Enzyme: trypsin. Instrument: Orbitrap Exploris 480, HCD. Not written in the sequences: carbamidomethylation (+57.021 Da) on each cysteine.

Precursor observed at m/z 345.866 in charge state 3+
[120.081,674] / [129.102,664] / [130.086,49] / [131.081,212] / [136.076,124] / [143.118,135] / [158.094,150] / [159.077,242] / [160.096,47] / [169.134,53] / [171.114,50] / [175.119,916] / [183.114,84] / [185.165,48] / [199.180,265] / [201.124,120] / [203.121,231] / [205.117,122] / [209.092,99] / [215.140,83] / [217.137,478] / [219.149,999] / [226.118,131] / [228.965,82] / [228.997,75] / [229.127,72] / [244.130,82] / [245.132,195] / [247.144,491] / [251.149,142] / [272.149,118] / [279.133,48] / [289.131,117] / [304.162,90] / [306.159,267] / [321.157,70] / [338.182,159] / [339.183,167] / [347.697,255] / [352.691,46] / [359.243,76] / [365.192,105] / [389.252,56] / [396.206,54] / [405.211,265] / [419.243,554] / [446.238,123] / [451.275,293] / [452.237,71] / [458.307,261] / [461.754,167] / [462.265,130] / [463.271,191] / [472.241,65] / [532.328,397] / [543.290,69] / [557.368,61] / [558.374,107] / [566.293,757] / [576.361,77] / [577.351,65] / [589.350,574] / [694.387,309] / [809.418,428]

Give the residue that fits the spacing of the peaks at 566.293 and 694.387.
The gap equals 128.094 and corresponds to lysine (K), which has a residue mass of 128.095.

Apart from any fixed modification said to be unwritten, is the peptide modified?
No modifications to list.

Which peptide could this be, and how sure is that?
ILDKDLYR
Confidence in the match: confident

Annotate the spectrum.
* 175.12 = y1
* 338.18 = y2
* 566.29 = y4
* 694.39 = y5
* 347.70 = y5++
* 809.42 = y6
* 405.21 = y6++
* 461.75 = y7++
* 158.09 = y1-NH3
* 321.16 = y2-NH3
* 339.18 = y5-NH3++
* 396.21 = y6-H2O++
* 199.18 = a2
* 472.24 = internal LDKD
* 136.08 = immonium Y

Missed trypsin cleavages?
No cut occurred after K4, so the count is 1.

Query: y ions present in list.
y1, y2, y4, y5, y6 and y7.

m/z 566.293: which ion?
The ion at m/z 566.293 is y4, corresponding to the last 4 residues (DLYR), charge 1+.